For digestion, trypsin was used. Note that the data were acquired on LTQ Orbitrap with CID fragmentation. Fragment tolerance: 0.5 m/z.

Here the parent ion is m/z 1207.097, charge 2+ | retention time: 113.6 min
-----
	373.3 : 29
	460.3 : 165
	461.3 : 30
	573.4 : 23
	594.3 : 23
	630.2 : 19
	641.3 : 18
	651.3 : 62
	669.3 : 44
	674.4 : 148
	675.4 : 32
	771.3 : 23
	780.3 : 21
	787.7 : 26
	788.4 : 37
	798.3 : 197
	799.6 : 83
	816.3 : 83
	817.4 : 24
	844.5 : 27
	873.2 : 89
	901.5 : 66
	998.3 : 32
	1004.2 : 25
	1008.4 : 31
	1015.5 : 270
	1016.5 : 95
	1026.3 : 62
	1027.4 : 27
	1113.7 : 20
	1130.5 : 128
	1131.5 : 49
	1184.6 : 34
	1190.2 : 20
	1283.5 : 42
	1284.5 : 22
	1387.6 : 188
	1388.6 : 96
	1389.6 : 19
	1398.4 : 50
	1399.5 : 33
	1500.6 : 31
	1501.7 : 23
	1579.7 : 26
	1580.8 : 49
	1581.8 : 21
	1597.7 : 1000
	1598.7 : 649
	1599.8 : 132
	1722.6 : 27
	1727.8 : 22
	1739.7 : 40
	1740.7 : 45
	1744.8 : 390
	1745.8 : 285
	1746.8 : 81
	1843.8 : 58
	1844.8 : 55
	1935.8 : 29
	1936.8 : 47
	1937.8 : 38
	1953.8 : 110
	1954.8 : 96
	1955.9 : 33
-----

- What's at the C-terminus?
  Arginine, R.

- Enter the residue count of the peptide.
  A total of 22 residues.

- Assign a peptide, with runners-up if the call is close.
  * GEGYYVFPLWADNGGITLSPTR | 99%

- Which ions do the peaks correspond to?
  1597.7 [y15] | 1598.7 [y15 isotope] | 1744.8 [y16] | 1745.8 [y16 isotope] | 1015.5 [y10] | 798.3 [b7-H2O] | 1387.6 [y13] | 460.3 [y4] | 674.4 [y6] | 1130.5 [y11] | 1953.8 [b18] | 1388.6 [y13 isotope] | 1954.8 [b18 isotope] | 1016.5 [y10 isotope] | 873.2 [y16++] | 799.6 [y15++] | 816.3 [b7] | 901.5 [y9] | 1026.3 [b9] | 651.3 [b6-H2O] | 1843.8 [y17] | 1844.8 [y17 isotope] | 1398.4 [b12] | 1580.8 [y15-NH3] | 1131.5 [y11 isotope] | 1936.8 [b18-NH3] | 1740.7 [b16 isotope] | 669.3 [b6] | 1283.5 [b11] | 1739.7 [b16] | 1937.8 [b18-NH3 isotope] | 788.4 [a7] | 1399.5 [b12 isotope] | 675.4 [y6 isotope] | 1008.4 [b9-H2O] | 1500.6 [y14] | 461.3 [y4 isotope] | 373.3 [y3] | 1935.8 [b18-H2O] | 1027.4 [b9 isotope] | 1722.6 [b16-NH3] | 844.5 [y8] | 1579.7 [y15-H2O] | 1004.2 [y18++] | 817.4 [b7 isotope] | 573.4 [y5] | 1501.7 [y14 isotope] | 1284.5 [b11 isotope] | 1727.8 [y16-NH3] | 1581.8 [y15-NH3 isotope] | 641.3 [a6]

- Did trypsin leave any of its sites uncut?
  Missed sites: 0.